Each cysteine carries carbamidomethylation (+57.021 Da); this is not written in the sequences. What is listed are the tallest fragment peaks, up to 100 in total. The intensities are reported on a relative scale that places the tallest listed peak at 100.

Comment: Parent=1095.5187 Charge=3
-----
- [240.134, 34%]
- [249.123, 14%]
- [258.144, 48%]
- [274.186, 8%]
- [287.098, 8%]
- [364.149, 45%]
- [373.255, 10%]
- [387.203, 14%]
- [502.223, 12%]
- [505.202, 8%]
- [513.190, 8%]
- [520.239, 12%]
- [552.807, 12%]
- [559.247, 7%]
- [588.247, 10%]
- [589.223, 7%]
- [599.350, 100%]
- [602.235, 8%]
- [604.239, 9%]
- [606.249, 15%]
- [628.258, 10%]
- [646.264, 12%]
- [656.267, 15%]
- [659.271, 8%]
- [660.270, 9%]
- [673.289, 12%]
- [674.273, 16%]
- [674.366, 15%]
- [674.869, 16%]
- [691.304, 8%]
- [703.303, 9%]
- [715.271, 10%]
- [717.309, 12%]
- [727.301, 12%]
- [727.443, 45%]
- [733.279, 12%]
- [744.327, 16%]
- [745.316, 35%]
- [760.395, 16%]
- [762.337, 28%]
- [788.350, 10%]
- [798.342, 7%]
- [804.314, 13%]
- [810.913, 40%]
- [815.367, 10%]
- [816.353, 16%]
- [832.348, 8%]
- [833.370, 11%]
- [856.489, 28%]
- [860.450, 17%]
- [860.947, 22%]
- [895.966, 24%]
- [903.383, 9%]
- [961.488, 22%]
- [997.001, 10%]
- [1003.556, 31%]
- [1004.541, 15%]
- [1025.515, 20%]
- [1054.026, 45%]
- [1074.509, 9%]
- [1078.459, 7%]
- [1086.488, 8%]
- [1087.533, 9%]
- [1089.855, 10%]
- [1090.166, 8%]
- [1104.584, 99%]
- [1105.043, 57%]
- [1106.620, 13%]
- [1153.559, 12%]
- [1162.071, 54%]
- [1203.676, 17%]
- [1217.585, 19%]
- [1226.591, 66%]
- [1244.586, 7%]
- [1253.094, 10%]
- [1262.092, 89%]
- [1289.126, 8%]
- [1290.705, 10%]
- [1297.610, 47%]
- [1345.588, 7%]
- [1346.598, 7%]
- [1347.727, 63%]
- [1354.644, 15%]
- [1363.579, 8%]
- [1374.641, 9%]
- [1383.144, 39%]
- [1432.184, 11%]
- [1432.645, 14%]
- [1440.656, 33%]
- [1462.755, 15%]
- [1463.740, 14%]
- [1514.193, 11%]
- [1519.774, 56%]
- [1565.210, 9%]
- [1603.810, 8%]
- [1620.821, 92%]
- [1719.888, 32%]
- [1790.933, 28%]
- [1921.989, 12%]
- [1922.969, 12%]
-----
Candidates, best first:
1. GVTFDGNAAEDTGGAMAVTGDGSVTFEKPEVVR, secure
Modifications: none
Chemical formula: C139H218N38O52S
Calculated monoisotopic mass: 3283.5303 Da
Precursor error: +1.2 ppm
Intensity explained: 75%
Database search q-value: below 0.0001
Protein: Uncharacterized protein (Esi_0115_0034, D7FHY2)
Position in protein: 319-351
Organism: Ectocarpus siliculosus
Order not shown by the fragments: G1-T3, D11-T12, P29-E30, V32-R33
Annotated peaks: 599.35: y5, 1620.82: y15, 1262.09: y25²⁺, 1226.59: y24²⁺, 1347.73: y12, 1519.77: y14, 1162.07: y23²⁺, 258.14: b3, 1297.61: y26²⁺, 727.44: y6, 1054.03: y21²⁺, 364.15: internal TFD, 810.91: y15²⁺, 1383.14: y28²⁺, 745.32: b8-NH3, 240.13: b3-H2O, 1440.66: y29²⁺, 1719.89: y16, 1003.56: y8, 856.49: y7, 1790.93: y17, 762.34: b8, 895.97: y17²⁺, 860.95: y16²⁺ 13C, 961.49: y18²⁺, 1025.52: y20²⁺, 1217.59: y24-H2O²⁺, 860.45: y16²⁺, 1203.68: y10, 674.27: b7-NH3, 816.35: b9-NH3, 674.87: y12²⁺ 13C, 744.33: b8-H2O, 760.40: y14²⁺, 674.37: y12²⁺, 1462.76: y13, 1354.64: y27²⁺, 387.20: b4-H2O, 249.12: internal TF, 552.81: y9²⁺, 520.24: b5, 673.29: b7-H2O, 1153.56: y23-NH3²⁺, 1921.99: y18, 502.22: b5-H2O, 1514.19: y30²⁺, 833.37: b9, 1089.86: p-NH3³⁺, 997.00: y19²⁺, 1290.71: y11, 1253.09: y25-H2O²⁺, 815.37: b9-H2O, 373.26: y3, 1374.64: y28-NH3²⁺, 1289.13: y26-NH3²⁺, 1363.58: b15, 274.19: y2, 287.10: internal DGN, 1603.81: y15-NH3, 691.30: b7, 559.25: b6-H2O

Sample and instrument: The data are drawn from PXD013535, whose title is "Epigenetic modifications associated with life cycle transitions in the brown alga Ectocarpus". Sample: Ectocarpus siliculosus. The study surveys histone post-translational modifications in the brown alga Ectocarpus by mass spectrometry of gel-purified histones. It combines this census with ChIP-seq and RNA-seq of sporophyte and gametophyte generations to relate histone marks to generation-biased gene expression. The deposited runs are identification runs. Sample conditions: strain: Ec32; material: histones from isolated nuclei; extract: acid-extracted histones, SDS-PAGE gel band, protease digest. Enzyme used for proteolysis: trypsin. MS2 spectra: HCD, acquired on Q Exactive HF-X.